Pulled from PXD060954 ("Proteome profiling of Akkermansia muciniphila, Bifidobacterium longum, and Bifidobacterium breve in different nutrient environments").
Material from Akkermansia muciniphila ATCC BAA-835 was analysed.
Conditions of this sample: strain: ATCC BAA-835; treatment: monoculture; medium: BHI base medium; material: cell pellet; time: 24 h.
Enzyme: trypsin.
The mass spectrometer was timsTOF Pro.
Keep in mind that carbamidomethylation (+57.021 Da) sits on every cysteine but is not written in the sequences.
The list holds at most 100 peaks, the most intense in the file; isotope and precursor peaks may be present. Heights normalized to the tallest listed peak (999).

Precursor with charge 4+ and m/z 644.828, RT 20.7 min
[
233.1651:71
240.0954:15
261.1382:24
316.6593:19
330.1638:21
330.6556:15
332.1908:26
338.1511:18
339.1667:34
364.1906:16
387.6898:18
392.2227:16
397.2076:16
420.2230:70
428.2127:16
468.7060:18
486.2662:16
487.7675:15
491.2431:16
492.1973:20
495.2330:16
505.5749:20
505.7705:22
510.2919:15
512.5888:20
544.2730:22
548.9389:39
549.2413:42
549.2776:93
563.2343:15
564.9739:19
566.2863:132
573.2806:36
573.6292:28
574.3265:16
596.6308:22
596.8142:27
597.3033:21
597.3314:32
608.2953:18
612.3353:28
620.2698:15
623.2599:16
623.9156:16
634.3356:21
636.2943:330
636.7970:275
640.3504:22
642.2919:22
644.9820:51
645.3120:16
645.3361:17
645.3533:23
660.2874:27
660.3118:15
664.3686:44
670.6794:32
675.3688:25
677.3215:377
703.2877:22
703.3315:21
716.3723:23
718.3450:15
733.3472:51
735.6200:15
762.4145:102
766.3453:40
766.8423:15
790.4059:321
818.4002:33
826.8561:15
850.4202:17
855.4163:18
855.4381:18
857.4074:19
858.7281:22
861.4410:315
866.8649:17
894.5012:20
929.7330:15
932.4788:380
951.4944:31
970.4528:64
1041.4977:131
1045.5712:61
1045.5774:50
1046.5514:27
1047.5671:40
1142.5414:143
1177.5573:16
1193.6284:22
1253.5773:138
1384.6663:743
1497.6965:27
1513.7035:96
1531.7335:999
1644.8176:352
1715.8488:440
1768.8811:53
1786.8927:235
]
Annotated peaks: y5 612.3353; y7 855.4381; y7²⁺ 428.2127; y8 970.4528; y9 1041.4977; y10 1142.5414; y11²⁺ 636.2943; y12 1384.6663; y13 1531.7335; y14 1644.8176; y14³⁺ 548.9389; y15 1715.8488; y16 1786.8927; b4 420.2230; b6 677.3215; b6²⁺ 339.1667; b7 790.4059; b8 861.4410; b9 932.4788; b10 1045.5712; b11²⁺ 596.8142; y11-H2O 1253.5773; y13-H2O 1513.7035; y16-H2O 1768.8811; b6-NH3 660.2874; b6-H2O²⁺ 330.1638; b6-NH3²⁺ 330.6556; a7 762.4145; y11²⁺+i 636.7970
Best match: KAGYEQIAAIFLETADNEKEHAK (99%)
Elemental formula: C114H178N30O38 | Explained intensity: 76% | Bonds covered: 13 of 22 | Protein: Rubrerythrin (Amuc_2072, B2UPB0) | Location: 36-58 | Order not fixed by the main ion series: K1-Y4, E5-Q6, N17-E18, K19-K23